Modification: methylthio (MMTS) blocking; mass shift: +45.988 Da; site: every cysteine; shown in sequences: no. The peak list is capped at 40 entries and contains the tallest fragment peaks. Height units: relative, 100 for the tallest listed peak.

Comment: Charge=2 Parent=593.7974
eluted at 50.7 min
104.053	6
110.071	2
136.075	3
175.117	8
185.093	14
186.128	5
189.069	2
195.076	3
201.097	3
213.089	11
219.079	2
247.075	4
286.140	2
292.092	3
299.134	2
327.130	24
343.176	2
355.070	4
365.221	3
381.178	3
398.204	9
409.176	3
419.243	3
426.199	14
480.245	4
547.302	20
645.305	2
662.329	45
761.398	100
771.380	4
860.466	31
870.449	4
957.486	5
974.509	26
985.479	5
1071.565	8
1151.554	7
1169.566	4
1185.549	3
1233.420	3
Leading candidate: DPNVVDQIMR (confident, 99%)
Modified residues: none
Share of listed intensity explained: 82%
Bond coverage: 8 of 9
Peak labels: 104.05 [M immonium]; 175.12 [y1]; 185.09 [a2]; 195.08 [b2-H2O]; 213.09 [b2]; 299.13 [a3]; 327.13 [b3]; 398.20 [a4]; 409.18 [b4-NH3]; 419.24 [y3]; 426.20 [b4]; 547.30 [y4]; 645.31 [y5-NH3]; 662.33 [y5]; 761.40 [y6]; 860.47 [y7]; 957.49 [y8-NH3]; 974.51 [y8]; 1071.57 [y9]

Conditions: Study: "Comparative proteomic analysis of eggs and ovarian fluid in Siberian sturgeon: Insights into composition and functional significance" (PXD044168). Sample source (organism): Acipenser baerii. The protease used was trypsin. Spectra from Orbitrap Exploris 480.